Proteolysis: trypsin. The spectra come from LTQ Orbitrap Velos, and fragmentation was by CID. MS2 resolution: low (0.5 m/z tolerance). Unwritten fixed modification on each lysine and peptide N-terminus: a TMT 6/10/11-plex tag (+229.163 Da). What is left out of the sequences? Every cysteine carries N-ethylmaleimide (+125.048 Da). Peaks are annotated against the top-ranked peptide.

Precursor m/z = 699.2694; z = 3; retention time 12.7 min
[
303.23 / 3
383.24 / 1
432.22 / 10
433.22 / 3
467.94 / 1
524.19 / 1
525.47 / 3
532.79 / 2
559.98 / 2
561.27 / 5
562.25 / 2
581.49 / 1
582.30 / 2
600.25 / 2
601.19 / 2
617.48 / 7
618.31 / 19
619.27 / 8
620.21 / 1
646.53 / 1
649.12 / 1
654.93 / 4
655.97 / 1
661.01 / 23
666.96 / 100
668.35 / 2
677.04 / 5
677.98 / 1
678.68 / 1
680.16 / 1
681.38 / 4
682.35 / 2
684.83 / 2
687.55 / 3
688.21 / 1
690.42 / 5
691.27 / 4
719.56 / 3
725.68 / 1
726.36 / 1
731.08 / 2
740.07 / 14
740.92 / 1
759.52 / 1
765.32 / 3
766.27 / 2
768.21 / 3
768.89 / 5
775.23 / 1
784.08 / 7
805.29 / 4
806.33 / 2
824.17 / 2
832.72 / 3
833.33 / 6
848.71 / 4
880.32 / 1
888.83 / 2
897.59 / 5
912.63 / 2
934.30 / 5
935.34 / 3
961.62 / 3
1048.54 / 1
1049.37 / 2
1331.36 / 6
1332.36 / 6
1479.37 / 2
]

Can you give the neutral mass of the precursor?
2094.786 Da. Working: subtract the proton mass 1.00728 from the m/z, then multiply by 3.

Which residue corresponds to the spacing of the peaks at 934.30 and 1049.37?
With a residue mass of 115.03, aspartate (D) matches the gap of 115.07.

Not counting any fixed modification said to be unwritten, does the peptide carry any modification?
Yes; phosphorylation on S8.

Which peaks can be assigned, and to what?
303.23 = y2 | 618.31 = y5 | 765.32 = y6 | 690.42 = b4 | 805.29 = b5 | 934.30 = b6 | 1049.37 = b7 | 1331.36 = b9 | 740.07 = b10²⁺ | 532.79 = y9-H3PO4²⁺ | 654.93 = y11-H3PO4²⁺ | 617.48 = b9-H3PO4²⁺ | 432.22 = y3 or b2 | 666.96 = precursor-H3PO4³⁺ | 619.27 = y5 iso1 | 766.27 = y6 iso1 | 806.33 = b5 iso1 | 935.34 = b6 iso1 | 1332.36 = b9 iso1

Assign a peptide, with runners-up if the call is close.
SDEEDEDS[Phospho]DFGEEQR (99%)

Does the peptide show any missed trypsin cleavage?
Missed sites: 0.

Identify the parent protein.
Glycerol-3-phosphate acyltransferase 1, mitochondrial (Gpam, Q61586), residues 687 to 701.

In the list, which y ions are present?
y2, y5 and y6.